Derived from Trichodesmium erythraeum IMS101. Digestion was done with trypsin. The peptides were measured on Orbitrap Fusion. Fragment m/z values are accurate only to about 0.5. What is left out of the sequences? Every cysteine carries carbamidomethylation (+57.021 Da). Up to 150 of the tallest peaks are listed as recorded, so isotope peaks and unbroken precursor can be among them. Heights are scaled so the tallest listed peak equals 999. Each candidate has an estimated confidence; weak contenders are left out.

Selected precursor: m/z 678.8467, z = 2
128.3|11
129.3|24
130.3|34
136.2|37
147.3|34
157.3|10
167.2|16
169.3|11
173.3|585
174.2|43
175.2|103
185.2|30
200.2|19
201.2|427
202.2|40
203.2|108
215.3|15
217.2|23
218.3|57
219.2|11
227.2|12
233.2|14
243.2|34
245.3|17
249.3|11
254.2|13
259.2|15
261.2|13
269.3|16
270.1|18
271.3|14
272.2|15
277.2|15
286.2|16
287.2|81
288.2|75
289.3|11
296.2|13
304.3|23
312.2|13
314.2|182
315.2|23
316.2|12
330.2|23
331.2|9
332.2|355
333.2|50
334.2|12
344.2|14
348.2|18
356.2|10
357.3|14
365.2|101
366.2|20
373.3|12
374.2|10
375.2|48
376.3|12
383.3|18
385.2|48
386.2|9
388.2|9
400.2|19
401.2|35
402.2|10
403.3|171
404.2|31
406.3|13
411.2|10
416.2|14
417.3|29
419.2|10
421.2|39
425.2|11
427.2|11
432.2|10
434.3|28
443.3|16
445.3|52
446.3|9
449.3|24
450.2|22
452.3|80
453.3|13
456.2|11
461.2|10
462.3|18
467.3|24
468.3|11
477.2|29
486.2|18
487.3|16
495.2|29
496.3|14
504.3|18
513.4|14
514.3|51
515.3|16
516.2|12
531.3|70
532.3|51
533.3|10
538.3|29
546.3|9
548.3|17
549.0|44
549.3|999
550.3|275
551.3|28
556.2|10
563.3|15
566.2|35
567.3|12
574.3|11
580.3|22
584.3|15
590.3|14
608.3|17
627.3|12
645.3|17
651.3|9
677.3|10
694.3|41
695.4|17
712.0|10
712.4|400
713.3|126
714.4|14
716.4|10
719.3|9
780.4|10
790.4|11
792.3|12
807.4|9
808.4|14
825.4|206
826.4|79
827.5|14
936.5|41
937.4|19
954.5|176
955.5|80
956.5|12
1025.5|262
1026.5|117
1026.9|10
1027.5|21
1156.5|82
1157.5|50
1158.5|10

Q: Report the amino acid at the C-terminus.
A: K (lysine).

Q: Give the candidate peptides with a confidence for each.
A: SLMAELYPSFAK, 99%

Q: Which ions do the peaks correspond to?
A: 136.2 immonium Y, 147.3 y1, 173.3 a2, 201.2 b2, 218.3 y2, 304.3 a3, 314.2 b3-H2O, 332.2 b3, 365.2 y3, 366.2 y3 isotope, 375.2 a4, 385.2 b4-H2O, 386.2 b4-H2O isotope, 403.3 b4, 404.2 b4 isotope, 434.3 y4-H2O, 452.3 y4, 453.3 y4 isotope, 514.3 b5-H2O, 515.3 b5-H2O isotope, 531.3 y5-H2O, 549.3 y5, 550.3 y5 isotope, 694.3 y6-H2O, 712.4 y6, 713.3 y6 isotope, 825.4 y7, 826.4 y7 isotope, 936.5 y8-H2O, 937.4 y8-H2O isotope, 954.5 y8, 955.5 y8 isotope, 1025.5 y9, 1026.5 y9 isotope, 1156.5 y10, 1157.5 y10 isotope

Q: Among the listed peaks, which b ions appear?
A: b2, b3 and b4.